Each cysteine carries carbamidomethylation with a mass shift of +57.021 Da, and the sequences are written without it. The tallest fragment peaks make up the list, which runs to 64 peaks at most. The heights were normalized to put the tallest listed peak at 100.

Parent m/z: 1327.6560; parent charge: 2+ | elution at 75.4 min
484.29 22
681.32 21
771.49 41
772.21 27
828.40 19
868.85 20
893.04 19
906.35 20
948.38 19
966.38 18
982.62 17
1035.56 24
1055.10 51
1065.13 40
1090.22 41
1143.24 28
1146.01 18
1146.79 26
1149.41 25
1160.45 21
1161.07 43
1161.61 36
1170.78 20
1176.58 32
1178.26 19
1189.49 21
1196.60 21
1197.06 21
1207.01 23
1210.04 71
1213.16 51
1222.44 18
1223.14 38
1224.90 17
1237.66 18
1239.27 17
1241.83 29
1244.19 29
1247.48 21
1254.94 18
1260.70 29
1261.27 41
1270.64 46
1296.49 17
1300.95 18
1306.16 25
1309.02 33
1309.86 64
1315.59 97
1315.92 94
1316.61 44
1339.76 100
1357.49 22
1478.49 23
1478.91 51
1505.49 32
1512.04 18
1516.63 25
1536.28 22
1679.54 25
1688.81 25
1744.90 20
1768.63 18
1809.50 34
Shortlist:
#1 IGGGPLGEGLDPLYPGGAFDPLNLAED: 90%
Modifications: none; Monoisotopic mass: 2653.2912 Da; Mass error: +2.4 ppm; Matched intensity: 23%; Bonds covered: 6 of 26; Precursor neutral mass: 2653.297 Da; Cleavage: one end was not made by the enzyme; Order not shown by the fragments: I1-E8, G9-D11, P12-L13, P15-G16, G17-D20, P21-D27
Matched peaks: 771.49 (y7) | 1161.61 (y11) | 1315.59 (y13) | 1478.91 (y14) | 1688.81 (y16) | 681.32 (b8) | 966.38 (b11) | 1176.58 (b13) | 1339.76 (b14) | 948.38 (b11-18) | 1035.56 (a12)

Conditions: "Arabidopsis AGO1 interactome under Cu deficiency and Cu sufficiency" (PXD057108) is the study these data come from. The material is from Arabidopsis thaliana. Sample details: strain: Col-0; material: seedlings; time: 12 days growth; extract: Strep-Tactin affinity purification of TST-AGO1 complexes. Protease: trypsin. MS instrument: Orbitrap Fusion | fragmentation: CID. Fragment tolerance: 0.5 m/z.